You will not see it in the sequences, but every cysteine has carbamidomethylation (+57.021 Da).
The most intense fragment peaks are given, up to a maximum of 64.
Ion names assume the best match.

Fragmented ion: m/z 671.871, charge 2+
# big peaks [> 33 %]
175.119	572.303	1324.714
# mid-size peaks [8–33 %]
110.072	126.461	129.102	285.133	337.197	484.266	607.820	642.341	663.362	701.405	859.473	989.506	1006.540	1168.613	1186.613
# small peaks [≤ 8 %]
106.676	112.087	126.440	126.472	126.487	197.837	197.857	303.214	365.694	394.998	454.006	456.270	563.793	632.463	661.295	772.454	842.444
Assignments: 175.119 is y1+ +R; 701.405 is y6+; 859.473 is y8+ +SA; 1006.540 is y9+ +F; 572.303 is y10++ +H; 607.820 is y11++ +A; 337.197 is b3+ +KAH; 484.266 is b4+ +F; 642.341 is b6+ +SA; 1168.613 is b11+; 842.444 is y8-NH3+; 989.506 is y9-NH3+; 563.793 is y10-NH3++; 456.270 is a4+; 663.362 is p-NH3++; 285.133 is int. HF; 110.072 is imm H; 112.087 is imm R-NH3
Putative peptide: KAHFSAPSSVRR
How sure: secure, 99%
Could also be: n/a
PTMs: none; Formula: C58H95N21O16; Monoisotopic mass: 1341.7266 Da; Matched intensity: 58%; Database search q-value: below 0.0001; From protein: KOW domain-containing protein (SMACR_07803, A0A8S8ZH19); Position in protein: 113-124; Neutral mass: 1341.727 Da; Residues the ladder does not order: S5-A6, P7-R11

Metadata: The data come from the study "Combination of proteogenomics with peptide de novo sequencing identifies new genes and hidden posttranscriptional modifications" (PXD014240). In terms of species, the sample is from Sordaria macrospora. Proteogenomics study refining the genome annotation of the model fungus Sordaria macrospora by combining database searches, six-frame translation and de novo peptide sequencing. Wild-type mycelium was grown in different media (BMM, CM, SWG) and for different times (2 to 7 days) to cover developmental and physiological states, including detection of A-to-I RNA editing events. Sample conditions: strain: R19027 (wild type); genotype: wild type; genome: PRJNA391581; material: mycelium; time: 7 days; medium: BMM liquid medium; method: trypsin digestion, pH 8. The peptides result from digestion with trypsin.